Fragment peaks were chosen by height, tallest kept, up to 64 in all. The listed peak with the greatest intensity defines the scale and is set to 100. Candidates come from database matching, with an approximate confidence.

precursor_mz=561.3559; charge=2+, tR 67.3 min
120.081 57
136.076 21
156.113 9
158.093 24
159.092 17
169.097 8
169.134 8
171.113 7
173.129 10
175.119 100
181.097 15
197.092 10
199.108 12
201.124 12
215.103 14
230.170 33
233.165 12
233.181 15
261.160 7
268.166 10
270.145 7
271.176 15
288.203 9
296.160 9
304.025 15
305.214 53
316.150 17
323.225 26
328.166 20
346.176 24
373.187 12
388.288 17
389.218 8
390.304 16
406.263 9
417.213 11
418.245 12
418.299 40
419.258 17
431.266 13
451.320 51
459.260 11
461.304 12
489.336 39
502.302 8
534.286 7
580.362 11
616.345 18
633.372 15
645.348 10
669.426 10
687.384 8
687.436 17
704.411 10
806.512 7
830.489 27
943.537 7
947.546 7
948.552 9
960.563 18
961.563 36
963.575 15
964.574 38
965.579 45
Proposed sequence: (+304.21)-IAPTFIR (almost certain, 98%)
Modifications: a TMTpro tag on the N-terminus
Chemical formula: C47[13C]7H89N11[15N]2O12
Calculated mass: 1120.6929 Da
Intensity explained: 43%
Bond coverage: 5 of 6
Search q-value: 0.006
Observed mass: 1120.697 Da
Labelled peaks: 175.119 [y1] | 120.081 [imm. F] | 305.214 [whole tag] | 418.299 [b1] | 489.336 [b2] | 346.176 [internal PTF] | 158.093 [y1-NH3] | 328.166 [internal PTF-H2O] | 616.345 [y5-NH3] | 687.436 [b4] | 390.304 [a1] | 633.372 [y5] | 271.176 [y2-NH3] | 418.245 [y3-NH3] | 417.213 [internal APTF] | 459.260 [internal PTFI] | 704.411 [y6] | 669.426 [b4-H2O] | 288.203 [y2] | 687.384 [y6-NH3] | 270.145 [internal APT]

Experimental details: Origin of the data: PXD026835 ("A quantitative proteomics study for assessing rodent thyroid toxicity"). The biological material was derived from Rattus norvegicus. Recorded for this sample: strain: Wistar (RjHan:WI), male; material: liver; fraction: 1. Protease for the digest: trypsin. Precursors were fragmented using HCD; instrument: Q Exactive HF.